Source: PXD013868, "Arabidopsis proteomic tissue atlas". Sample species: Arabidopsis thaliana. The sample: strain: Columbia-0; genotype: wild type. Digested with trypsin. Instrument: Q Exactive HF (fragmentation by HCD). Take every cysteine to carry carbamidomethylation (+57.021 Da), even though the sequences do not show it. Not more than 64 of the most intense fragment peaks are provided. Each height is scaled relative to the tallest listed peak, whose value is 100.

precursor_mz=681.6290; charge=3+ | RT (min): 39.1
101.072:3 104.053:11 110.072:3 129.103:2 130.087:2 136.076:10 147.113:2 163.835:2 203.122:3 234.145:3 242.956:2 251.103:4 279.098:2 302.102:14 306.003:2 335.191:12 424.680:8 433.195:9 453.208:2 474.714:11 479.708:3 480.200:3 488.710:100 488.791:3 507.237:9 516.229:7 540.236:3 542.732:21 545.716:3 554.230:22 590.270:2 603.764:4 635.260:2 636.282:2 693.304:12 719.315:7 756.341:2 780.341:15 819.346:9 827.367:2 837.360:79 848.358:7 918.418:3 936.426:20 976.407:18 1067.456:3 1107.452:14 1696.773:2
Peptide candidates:
1) DSLHHEEQMVGSGEGDTSK 99%
Mods: none
Theoretical neutral mass: 2041.8647 Da
Precursor error: +0.2 ppm
Intensity explained: 81%
Bonds covered: 14 of 18
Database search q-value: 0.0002
Identified fragments: 101.072 Imm-Q | 104.053 Imm-M | 110.072 Imm-H | 129.103 y1-H2O | 130.087 y1-NH3 | 147.113 y1 | 234.145 y2 | 335.191 y3 | 424.680 b7^2 | 433.195 y4-NH3 | 453.208 b4 | 479.708 b8-H2O^2 | 480.200 b8-NH3^2 | 488.710 b8^2 | 507.237 y5 | 545.716 b9-NH3^2 | 554.230 b9^2 | 590.270 b5 | 603.764 b10^2 | 636.282 y6 | 693.304 y7 | 719.315 b6 | 780.341 y8 | 819.346 y9-H2O | 837.360 y9 | 848.358 b7 | 918.418 y10-H2O | 936.426 y10 | 976.407 b8 | 1067.456 y11 | 1107.452 b9